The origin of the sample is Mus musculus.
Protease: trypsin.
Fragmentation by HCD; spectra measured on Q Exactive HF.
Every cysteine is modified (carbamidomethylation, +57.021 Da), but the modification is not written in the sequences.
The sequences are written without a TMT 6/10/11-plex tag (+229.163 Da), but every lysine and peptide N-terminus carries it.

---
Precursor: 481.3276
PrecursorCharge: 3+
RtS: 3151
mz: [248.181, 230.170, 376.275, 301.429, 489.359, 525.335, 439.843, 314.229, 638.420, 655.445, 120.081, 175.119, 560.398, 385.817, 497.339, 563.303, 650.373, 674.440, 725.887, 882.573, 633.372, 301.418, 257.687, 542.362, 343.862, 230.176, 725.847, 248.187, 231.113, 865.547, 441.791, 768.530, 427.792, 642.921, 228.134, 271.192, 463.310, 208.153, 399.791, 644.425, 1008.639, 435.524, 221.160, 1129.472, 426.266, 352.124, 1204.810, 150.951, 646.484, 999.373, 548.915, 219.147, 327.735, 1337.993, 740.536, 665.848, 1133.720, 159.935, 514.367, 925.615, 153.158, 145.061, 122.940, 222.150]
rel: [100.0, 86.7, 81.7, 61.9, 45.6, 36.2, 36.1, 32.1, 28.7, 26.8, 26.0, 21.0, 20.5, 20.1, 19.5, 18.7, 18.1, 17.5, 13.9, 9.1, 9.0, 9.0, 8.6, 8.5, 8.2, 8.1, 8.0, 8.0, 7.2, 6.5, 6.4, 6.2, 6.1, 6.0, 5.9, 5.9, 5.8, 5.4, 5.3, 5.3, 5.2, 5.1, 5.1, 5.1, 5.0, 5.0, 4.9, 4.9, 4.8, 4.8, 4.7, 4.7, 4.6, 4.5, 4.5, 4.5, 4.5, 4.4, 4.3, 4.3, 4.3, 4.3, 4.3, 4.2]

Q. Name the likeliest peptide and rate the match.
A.
* RGVLLNALK, 99%

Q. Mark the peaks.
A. b2 2+ = 222.150; intact tag = 230.170; y1 = 376.275; b2-NH3 = 426.266; b6 2+ = 441.791; y2 = 489.359; a3 = 514.367; b3-NH3 = 525.335; b3 = 542.362; y3 = 560.398; b4-NH3 = 638.420; b4 = 655.445; y4 = 674.440; a5 = 740.536; b5 = 768.530; b6-NH3 = 865.547; b6 = 882.573

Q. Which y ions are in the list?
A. y1, y2, y3 and y4.